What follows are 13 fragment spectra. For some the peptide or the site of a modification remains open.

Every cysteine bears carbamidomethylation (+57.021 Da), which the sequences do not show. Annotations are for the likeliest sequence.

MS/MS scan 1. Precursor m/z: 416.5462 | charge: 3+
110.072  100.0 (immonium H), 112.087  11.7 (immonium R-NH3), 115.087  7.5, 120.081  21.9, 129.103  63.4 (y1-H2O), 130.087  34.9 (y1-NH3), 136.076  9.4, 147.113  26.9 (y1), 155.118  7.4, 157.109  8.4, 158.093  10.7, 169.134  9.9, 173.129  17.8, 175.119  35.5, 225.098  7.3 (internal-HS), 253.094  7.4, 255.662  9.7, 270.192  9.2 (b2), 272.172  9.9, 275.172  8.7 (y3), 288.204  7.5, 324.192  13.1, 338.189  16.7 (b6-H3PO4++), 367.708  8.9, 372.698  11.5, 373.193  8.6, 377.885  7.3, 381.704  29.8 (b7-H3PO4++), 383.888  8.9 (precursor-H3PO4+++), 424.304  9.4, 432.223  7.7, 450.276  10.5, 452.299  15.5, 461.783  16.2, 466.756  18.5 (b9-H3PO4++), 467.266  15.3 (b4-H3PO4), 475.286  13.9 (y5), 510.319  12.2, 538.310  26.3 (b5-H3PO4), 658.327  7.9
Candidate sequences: {"RLQS[+79.9663]AHSLGAK": 0.99}
PTMs: phosphorylation on S4 | Elemental formula: C49H87N18O18P | Calculated monoisotopic mass: 1246.6183 Da | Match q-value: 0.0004 | Protein: Mitotic check point protein (NCU03237, Q7SGT3) | Neutral mass: 1246.617 Da

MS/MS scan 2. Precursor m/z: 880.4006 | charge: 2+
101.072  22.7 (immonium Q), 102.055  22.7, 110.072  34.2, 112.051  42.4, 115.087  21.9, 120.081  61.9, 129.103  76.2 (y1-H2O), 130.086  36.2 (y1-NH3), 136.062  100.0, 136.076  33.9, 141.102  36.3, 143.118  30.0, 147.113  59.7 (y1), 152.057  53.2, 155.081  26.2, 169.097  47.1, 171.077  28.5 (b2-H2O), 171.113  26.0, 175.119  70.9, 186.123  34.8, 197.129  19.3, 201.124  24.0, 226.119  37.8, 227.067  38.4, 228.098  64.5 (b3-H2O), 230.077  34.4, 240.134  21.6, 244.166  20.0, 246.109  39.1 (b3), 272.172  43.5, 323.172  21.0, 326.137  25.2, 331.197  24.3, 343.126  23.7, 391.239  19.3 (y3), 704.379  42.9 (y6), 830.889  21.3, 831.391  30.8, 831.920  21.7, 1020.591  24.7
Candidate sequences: {"TSGLTNS[+79.9663]SDIANQMIK": 0.35, "TSGLTNSS[+79.9663]DIANQMIK": 0.30, "TSGLT[+79.9663]NSSDIANQMIK": 0.25}
Protein: ribose-phosphate diphosphokinase (NCU01786, Q1K4Q8) | Neutral mass: 1758.787 Da

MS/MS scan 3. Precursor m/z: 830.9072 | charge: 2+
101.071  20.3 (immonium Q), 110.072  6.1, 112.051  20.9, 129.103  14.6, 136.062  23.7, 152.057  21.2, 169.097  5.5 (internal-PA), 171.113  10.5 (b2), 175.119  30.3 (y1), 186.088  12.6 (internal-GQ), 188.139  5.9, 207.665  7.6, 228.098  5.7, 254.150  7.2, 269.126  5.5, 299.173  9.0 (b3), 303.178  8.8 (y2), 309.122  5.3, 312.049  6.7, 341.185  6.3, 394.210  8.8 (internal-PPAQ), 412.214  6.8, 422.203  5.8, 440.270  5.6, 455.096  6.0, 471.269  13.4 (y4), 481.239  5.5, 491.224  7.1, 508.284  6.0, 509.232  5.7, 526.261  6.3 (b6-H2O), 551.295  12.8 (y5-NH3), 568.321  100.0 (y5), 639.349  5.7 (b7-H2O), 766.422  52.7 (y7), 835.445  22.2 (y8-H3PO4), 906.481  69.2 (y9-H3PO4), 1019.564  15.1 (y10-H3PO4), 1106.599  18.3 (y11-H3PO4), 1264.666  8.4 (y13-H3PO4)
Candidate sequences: {"LGQGTSIAS[+79.9663]PTPPAQR": 0.99}
PTMs: phosphorylation on S9 | Elemental formula: C67H114N21O26P | Calculated monoisotopic mass: 1659.7981 Da | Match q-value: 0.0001 | Protein: Uncharacterized protein (NCU08709, Q1K8W1) | Neutral mass: 1659.800 Da

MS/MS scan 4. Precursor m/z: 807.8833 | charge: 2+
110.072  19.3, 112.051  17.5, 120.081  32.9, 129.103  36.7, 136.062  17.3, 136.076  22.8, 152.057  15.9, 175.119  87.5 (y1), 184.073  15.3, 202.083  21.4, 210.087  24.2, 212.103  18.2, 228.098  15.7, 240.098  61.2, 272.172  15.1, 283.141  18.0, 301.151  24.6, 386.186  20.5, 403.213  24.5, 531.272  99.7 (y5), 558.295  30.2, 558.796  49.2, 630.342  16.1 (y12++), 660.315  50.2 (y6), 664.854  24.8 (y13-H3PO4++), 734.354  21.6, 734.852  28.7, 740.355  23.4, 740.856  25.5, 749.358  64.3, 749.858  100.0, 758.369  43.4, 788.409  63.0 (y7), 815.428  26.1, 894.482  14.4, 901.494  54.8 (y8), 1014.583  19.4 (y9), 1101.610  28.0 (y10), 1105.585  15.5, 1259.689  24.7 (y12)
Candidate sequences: {"STS[+79.9663]SASLLKEPAGMR": 0.80, "S[+79.9663]TSSASLLKEPAGMR": 0.15}
Protein: Protein phosphatase type 1 complex subunit Hex2/Reg1 (NCU09310, V5IQL7) | Neutral mass: 1613.752 Da

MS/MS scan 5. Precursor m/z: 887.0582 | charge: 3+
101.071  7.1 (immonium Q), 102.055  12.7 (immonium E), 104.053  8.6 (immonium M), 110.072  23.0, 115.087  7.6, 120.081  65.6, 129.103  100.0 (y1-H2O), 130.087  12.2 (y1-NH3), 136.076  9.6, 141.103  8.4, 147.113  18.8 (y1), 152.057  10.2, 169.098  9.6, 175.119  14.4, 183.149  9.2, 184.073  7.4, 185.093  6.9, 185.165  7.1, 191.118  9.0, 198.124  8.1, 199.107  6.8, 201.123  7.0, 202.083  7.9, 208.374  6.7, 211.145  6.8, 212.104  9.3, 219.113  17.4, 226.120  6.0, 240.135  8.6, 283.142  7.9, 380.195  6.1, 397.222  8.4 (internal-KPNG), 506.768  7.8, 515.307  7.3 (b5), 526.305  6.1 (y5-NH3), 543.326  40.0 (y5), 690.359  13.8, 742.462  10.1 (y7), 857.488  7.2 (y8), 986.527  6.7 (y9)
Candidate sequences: {"KLMAATQEES[+79.9663]DEEMEDAKPNGKK": 0.55, "KLMAAT[+79.9663]QEESDEEMEDAKPNGKK": 0.35}
Protein: FK506-binding protein 4 (fkr-4, Q7SCN0) | Neutral mass: 2658.153 Da

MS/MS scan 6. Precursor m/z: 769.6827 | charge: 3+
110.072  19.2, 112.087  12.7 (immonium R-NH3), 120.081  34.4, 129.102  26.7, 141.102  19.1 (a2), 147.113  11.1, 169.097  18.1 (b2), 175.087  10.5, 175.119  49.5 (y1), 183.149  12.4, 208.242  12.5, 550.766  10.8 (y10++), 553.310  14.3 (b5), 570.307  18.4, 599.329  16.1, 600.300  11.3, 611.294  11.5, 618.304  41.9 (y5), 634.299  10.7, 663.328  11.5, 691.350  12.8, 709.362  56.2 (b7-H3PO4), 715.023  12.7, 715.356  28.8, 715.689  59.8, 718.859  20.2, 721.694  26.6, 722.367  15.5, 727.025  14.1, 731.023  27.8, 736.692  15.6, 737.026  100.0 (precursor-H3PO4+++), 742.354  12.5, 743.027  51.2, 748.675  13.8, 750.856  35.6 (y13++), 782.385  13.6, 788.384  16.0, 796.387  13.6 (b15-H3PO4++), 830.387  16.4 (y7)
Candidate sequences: {"APIDRSS[+79.9663]PTW[+15.9949]GGRPDQPMSR": 0.80, "APIDRSS[+79.9663]PTWGGRPDQPM[+15.9949]SR": 0.05, "other": 0.15}
Protein: Trehalose phosphate synthase (NCU00793, Q7SFT8) | Neutral mass: 2306.026 Da

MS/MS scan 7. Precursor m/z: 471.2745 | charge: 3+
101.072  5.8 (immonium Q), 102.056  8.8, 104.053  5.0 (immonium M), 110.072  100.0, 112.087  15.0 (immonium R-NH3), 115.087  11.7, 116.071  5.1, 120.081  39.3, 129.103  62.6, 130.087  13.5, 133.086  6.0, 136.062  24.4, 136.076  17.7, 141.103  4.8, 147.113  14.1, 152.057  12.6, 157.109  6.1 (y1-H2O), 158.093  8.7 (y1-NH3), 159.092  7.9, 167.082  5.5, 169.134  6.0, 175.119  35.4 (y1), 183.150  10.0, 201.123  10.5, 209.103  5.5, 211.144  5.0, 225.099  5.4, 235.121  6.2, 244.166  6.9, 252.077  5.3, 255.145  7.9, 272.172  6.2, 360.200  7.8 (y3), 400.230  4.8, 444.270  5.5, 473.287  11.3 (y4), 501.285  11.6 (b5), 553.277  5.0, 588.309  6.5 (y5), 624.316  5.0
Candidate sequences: {"KAAVMPLLDLGQR": 0.90}
PTMs: none | Elemental formula: C62H110N18O17S | Calculated monoisotopic mass: 1410.8017 Da | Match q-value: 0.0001 | Protein: NADH-ubiquinone oxidoreductase 24 kDa subunit, mitochondrial (nuo-24, P40915) | Neutral mass: 1410.802 Da

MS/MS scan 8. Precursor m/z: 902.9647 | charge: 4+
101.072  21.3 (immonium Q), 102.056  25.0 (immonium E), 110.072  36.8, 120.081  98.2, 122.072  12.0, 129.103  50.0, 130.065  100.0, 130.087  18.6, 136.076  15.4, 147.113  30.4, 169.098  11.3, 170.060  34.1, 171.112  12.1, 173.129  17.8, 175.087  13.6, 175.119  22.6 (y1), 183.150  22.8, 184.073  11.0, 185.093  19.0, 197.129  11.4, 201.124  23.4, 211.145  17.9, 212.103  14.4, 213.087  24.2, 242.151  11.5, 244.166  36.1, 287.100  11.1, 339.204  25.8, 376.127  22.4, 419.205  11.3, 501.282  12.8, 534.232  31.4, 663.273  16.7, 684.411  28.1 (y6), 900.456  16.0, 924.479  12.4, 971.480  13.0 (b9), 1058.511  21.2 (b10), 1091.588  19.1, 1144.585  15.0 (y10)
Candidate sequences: {"RISDEEVAASPIQIVIAPPT[+79.9663]PTVTETEPLLGER": 0.35, "RISDEEVAAS[+79.9663]PIQIVIAPPTPTVTETEPLLGER": 0.10, "RISDEEVAASPIQIVIAPPTPT[+79.9663]VTETEPLLGER": 0.10, "other": 0.45}
Neutral mass: 3607.830 Da

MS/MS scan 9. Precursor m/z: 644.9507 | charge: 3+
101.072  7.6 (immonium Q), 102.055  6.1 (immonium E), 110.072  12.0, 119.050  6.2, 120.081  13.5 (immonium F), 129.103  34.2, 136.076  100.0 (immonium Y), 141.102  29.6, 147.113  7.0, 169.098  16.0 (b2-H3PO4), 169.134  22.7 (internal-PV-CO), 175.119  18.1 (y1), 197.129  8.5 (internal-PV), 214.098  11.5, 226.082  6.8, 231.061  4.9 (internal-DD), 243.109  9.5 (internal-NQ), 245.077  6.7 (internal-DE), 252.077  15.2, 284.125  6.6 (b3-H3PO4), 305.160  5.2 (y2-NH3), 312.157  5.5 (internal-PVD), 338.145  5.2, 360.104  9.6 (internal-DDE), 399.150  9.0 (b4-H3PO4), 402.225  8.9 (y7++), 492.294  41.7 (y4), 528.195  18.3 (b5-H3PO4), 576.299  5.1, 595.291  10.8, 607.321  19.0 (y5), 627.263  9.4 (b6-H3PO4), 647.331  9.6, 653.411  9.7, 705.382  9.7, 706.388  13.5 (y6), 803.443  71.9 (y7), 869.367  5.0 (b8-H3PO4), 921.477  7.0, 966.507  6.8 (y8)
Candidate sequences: {"S[+79.9663]VDDEVNQYPVDGLFR": 0.99}
PTMs: phosphorylation on S1 | Elemental formula: C81H122N21O32P | Calculated monoisotopic mass: 1931.8302 Da | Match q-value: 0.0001 | Protein: Plus3 domain-containing protein (NCU03956, Q7RZB2) | Neutral mass: 1931.830 Da

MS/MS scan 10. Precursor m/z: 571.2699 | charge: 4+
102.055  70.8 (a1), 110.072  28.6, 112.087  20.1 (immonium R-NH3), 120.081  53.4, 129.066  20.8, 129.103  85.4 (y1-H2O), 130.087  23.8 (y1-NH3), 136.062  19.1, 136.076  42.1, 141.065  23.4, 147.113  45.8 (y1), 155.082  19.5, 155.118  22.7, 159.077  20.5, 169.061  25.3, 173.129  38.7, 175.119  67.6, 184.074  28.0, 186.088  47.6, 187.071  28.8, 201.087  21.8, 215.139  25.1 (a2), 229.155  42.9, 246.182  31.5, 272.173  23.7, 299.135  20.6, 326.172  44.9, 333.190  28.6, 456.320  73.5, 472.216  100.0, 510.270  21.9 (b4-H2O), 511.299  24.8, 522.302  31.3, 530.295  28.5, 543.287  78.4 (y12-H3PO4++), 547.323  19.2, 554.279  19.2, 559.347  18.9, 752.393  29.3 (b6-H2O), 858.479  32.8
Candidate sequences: {"EIERLEAEEAGEAS[+79.9663]GSATPKK": 0.30, "EIERLEAEEAGEASGSAT[+79.9663]PKK": 0.20, "EIERLEAEEAGEASGS[+79.9663]ATPKK": 0.10, "other": 0.40}
Neutral mass: 2281.050 Da

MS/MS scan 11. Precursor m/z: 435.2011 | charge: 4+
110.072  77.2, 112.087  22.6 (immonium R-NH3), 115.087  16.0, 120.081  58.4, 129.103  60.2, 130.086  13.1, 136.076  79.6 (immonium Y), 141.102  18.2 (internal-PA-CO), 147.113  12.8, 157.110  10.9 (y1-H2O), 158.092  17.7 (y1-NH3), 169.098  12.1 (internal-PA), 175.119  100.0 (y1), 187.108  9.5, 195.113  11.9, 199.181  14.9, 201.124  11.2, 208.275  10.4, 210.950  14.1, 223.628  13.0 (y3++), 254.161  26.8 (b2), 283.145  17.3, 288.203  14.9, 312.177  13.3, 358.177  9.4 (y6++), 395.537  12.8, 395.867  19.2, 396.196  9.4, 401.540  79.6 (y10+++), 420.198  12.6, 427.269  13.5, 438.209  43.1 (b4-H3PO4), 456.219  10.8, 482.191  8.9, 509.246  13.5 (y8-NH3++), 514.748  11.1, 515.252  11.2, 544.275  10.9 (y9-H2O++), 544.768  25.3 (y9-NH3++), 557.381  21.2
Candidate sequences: {"RPS[+79.9663]DPAYRPGDRDR": 0.70, "RPSDPAY[+79.9663]RPGDRDR": 0.20}
Protein: Uncharacterized protein (NCU06515, Q7S878) | Neutral mass: 1736.775 Da

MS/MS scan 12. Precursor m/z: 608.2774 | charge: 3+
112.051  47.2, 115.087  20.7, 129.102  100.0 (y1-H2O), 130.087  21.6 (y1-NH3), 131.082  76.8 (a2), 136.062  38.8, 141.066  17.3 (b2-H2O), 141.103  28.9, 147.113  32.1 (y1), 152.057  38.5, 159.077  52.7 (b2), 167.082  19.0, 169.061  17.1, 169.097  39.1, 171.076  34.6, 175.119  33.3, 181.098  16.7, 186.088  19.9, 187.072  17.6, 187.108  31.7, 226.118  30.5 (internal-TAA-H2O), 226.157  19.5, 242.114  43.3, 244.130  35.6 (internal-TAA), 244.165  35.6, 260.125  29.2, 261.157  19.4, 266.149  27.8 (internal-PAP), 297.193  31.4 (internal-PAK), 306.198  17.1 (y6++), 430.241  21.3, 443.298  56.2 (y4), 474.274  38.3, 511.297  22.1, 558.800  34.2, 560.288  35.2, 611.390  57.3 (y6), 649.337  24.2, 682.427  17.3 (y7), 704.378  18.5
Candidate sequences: {"SAGEIS[+79.9663]NDDTAAPAPAKK": 0.50, "SAGEISNDDT[+79.9663]AAPAPAKK": 0.30, "S[+79.9663]AGEISNDDTAAPAPAKK": 0.10}
Protein: DNA-directed RNA polymerase III subunit RPC6 (NCU00727, Q7SEF1) | Neutral mass: 1821.810 Da

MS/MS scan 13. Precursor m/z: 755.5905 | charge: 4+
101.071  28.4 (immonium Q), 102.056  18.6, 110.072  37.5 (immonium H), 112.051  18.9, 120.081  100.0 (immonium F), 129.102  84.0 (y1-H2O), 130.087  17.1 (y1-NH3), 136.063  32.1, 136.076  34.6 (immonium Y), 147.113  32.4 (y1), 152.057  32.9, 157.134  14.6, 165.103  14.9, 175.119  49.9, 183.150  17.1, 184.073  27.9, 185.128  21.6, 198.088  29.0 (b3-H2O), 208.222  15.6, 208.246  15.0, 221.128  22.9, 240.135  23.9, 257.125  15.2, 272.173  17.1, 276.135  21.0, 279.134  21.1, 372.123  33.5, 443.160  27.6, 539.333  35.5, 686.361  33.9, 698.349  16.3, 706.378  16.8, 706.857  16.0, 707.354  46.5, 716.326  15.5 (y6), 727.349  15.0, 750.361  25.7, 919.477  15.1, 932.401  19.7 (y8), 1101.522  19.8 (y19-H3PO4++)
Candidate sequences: {"GSATFQQPSYYRT[+79.9663]PPLNVDTSCHGQK": 0.35, "GSATFQQPS[+79.9663]YYRTPPLNVDTSCHGQK": 0.15, "other": 0.50}
Neutral mass: 3018.333 Da

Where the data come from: The sample under study is from Neurospora crassa. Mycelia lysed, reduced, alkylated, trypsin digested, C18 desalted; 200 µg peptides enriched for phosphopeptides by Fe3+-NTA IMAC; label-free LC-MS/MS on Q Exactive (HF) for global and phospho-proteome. Proteolytic enzyme: trypsin.